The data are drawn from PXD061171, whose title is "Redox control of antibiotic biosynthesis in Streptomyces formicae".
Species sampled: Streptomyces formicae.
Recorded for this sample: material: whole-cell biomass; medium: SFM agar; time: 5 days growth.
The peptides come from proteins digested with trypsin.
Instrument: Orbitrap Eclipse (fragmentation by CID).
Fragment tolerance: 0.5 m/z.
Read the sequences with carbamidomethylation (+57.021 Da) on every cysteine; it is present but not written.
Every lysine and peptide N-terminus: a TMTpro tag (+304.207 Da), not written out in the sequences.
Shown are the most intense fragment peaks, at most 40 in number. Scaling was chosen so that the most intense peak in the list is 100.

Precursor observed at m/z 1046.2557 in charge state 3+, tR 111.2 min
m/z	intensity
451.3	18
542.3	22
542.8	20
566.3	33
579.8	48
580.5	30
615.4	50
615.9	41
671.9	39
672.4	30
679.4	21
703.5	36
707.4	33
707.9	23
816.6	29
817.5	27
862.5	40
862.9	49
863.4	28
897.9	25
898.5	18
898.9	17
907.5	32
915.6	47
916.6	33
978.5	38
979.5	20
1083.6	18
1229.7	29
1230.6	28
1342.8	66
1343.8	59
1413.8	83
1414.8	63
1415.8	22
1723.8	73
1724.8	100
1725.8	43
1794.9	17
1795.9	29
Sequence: ADVLLVSVGALAPM(ox)CLEVADLLDK 0.90
Chemical formula: C127[13C]14H240N28[15N]4O42S2 | Monoisotopic mass: 3135.7420 Da | Share of listed intensity explained: 63% | Cleavages seen: 12 of 23 | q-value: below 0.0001 | Precursor neutral mass: 3135.745 Da | Order not fixed by the main ion series: A1-L4, S7-G9, P13-V18, D20-L21
Peak assignments:
451.3	18	y1
542.3	22	?
542.8	20	?
566.3	33	y2
579.8	48	b9(2+)
580.5	30	?
615.4	50	b10(2+)
615.9	41	?
671.9	39	b11(2+)
672.4	30	?
679.4	21	y3
703.5	36	b4
707.4	33	b12(2+)
707.9	23	?
816.6	29	b5
817.5	27	?
862.5	40	?
862.9	49	y12(2+)
863.4	28	?
897.9	25	y13(2+)
898.5	18	?
898.9	17	?
907.5	32	y5
915.6	47	b6
916.6	33	b6 13C
978.5	38	y6
979.5	20	y6 13C
1083.6	18	b8-H2O
1229.7	29	b10
1230.6	28	b10 13C
1342.8	66	b11
1343.8	59	?
1413.8	83	b12
1414.8	63	b12 13C
1415.8	22	?
1723.8	73	y12
1724.8	100	?
1725.8	43	?
1794.9	17	y13
1795.9	29	?